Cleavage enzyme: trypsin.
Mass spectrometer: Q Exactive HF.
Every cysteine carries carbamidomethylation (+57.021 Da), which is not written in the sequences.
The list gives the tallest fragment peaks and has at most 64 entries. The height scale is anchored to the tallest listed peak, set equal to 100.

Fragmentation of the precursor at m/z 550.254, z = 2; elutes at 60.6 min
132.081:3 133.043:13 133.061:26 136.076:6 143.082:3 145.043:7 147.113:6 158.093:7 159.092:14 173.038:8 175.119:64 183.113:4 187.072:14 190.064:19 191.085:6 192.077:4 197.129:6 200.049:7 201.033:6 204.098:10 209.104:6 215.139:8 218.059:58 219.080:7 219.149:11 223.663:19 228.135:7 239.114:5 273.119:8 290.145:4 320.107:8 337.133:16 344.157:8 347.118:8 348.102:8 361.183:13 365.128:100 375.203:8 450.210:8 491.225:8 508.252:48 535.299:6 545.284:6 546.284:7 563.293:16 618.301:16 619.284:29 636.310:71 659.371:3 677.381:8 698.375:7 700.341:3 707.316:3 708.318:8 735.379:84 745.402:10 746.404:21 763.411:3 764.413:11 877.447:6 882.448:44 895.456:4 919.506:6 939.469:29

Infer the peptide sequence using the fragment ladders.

The precursor at m/z 550.254, charge 2+, has a neutral mass of 1098.493 Da.

Here is the y series, read from the C-terminus and starting from water plus a proton (19.018):
y1 175.119: +156.101 = R
y2 290.145: +115.026 = D
y3 361.183: +71.038 = A
y4 508.252: +147.069 = F
y5 636.310: +128.058 = Q
y6 735.379: +99.069 = V
y7 882.448: +147.069 = F
y8 939.469: +57.021 = G
MH+ exceeds the last y ion by 160.03, corresponding to C(+57.02)

b ions in order from the N-terminus, measured from a proton (1.007):
b2 218.059: +217.052 = a gap that fits C(+57.02) + G (order open)
b3 365.128: +147.069 = F

With a calculated mass of 1098.492 Da, CGFVQFADR is the matched peptide.

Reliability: 99%
Marked peaks: 133.043 is a1, 158.093 is y1-17, 175.119 is y1, 187.072 is int AD, 190.064 is a2, 200.049 is b2-18, 218.059 is b2, 228.135 is int VQ, 273.119 is y2-17, 290.145 is y2, 337.133 is a3, 344.157 is y3-17, 347.118 is b3-18, 361.183 is y3, 365.128 is b3, 375.203 is int FVQ, 491.225 is y4-17, 508.252 is y4, 618.301 is y5-18, 619.284 is y5-17, 636.310 is y5, 735.379 is y6, 882.448 is y7, 939.469 is y8